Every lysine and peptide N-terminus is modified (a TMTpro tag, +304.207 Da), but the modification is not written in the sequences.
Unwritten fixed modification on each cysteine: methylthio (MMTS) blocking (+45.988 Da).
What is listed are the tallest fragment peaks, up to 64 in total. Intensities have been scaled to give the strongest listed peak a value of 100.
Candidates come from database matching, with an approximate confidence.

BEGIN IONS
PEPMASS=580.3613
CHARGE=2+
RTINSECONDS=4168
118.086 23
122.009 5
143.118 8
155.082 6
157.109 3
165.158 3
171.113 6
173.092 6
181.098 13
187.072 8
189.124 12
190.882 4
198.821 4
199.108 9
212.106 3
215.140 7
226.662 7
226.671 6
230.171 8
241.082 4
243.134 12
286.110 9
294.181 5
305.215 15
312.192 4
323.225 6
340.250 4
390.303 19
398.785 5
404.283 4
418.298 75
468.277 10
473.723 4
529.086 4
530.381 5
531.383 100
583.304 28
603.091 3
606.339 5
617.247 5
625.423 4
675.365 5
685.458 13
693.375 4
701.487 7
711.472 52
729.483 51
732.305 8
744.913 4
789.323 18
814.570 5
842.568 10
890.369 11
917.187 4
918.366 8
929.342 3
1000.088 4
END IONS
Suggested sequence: ILPTLEAV
ID confidence: 0.99
Modifications: only the fixed ones; Theoretical neutral mass: 1158.7185 Da; Precursor mass error: -9.0 ppm; Share of listed intensity explained: 63%; Source protein: Interleukin enhancer-binding factor 2 (ILF2, Q12905); Location: 128-135; Taxon: Homo sapiens; Neutral mass: 1158.708 Da; Specificity: one end was not made by the enzyme; Order not shown by the fragments: P3-T4
Fragment assignments:
- 531.38: b(2)
- 418.30: b(1)
- 711.47: b(4)-H2O
- 729.48: b(4)
- 118.09: y(1)
- 390.30: a(1)
- 305.22: cleaved tag
- 181.10: internal-PT-H2O
- 189.12: y(2)
- 243.13: internal-LE
- 842.57: b(5)
- 199.11: internal-PT
- 701.49: a(4)
- 215.14: internal-TL
- 171.11: y(2)-H2O
- 294.18: internal-LPT-H2O
- 814.57: a(5)
- 312.19: internal-LPT

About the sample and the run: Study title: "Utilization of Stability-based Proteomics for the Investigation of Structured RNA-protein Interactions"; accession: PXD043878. Sample source (organism): Homo sapiens. Sample conditions: strain: LNCaP; material: nuclear lysate. Peptides were produced with trypsin as the protease. Precursors were fragmented using HCD; instrument: Orbitrap Exploris 480.